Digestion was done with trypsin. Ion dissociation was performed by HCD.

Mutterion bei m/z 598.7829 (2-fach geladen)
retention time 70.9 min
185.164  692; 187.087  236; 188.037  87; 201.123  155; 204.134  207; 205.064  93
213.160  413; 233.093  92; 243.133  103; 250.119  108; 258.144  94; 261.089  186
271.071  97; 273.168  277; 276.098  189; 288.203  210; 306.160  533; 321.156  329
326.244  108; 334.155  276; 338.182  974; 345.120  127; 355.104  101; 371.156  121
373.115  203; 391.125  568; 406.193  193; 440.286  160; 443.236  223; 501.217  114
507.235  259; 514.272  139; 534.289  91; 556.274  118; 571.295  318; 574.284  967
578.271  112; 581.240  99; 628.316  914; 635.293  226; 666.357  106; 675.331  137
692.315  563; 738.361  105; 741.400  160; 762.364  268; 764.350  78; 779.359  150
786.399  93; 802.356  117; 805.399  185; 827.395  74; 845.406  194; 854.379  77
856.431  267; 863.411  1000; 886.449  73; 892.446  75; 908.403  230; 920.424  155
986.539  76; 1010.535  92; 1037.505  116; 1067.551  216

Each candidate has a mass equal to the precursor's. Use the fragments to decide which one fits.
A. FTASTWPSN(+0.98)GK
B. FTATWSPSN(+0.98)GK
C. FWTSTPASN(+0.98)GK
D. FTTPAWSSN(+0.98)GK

Answer: C (FWTSTPASN(+0.98)GK). How many b and y ions does each candidate match? 2 for A, 2 for B, 7 for C and 2 for D.

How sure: 98%
Interpreted peaks: y2 at 204.134; a2 at 306.160; b2 at 334.155; int PASN(+0.98) at 371.156; y4 at 406.193; y6-H2O at 556.274; y6 at 574.284; y7 at 675.331; y8 at 762.364; y9-H2O at 845.406; y9 at 863.411